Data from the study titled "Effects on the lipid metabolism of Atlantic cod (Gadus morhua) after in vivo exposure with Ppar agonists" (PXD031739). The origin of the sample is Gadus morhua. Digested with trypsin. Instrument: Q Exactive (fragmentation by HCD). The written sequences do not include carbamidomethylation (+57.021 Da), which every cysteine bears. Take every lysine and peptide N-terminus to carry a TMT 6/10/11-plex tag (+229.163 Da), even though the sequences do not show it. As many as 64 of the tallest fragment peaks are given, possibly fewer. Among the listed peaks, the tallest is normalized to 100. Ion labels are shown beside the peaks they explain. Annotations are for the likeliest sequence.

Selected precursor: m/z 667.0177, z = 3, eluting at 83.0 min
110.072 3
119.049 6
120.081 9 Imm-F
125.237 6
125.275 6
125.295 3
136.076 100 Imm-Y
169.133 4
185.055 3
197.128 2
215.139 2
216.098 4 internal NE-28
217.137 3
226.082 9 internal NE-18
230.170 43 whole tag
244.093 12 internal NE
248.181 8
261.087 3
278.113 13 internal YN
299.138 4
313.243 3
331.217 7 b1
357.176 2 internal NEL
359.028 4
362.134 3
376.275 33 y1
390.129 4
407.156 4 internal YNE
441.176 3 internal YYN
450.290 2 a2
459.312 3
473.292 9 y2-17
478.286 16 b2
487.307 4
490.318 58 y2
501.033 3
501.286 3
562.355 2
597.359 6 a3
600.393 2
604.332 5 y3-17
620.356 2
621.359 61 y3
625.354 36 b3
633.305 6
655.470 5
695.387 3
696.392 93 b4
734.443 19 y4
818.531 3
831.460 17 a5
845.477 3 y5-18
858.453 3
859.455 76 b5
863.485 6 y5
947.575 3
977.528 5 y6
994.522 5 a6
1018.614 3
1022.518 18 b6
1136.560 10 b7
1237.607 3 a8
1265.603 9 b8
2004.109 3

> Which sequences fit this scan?
- TFFAYYNELMNK [near certain]

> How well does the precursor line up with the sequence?
Calculated m/z 667.0182 implies an error of -0.7 ppm.

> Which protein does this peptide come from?
Carboxymuconolactone decarboxylase-like domain-containing protein (si:ch211-175m2.5, A0A8C4YWL6), residues 88 to 99.